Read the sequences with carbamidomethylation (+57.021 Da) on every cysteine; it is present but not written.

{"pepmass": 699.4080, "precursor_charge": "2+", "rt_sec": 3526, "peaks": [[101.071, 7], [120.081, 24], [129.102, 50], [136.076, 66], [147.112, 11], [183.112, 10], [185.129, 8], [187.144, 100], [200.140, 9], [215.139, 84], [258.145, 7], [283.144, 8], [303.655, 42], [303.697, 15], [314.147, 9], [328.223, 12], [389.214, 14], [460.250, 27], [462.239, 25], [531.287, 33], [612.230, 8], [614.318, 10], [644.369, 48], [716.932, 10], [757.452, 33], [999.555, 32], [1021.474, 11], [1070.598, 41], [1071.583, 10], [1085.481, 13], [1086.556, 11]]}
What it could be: {"TLIANQILAANQK": "confident"}
Mods: none | Backbone bonds with an ion: 9 of 12
Peak annotations: 101.07 imm. Q, 129.10 y1-H2O, 147.11 y1, 185.13 int(IA), 187.14 a2, 215.14 b2, 258.15 y2-NH3, 314.15 int(ANQ), 328.22 b3, 389.21 y3, 460.25 y4, 531.29 y5, 644.37 y6, 757.45 y7, 999.56 y9, 1070.60 y10

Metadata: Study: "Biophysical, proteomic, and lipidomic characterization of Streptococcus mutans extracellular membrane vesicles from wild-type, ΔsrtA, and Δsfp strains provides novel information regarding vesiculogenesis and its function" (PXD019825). Taxon: Streptococcus mutans serotype C. Sample details: material: cytoplasmic membrane; medium: Terleckyj defined medium; genotype: wild type. enzyme=trypsin. Instrument for these spectra: Q Exactive HF.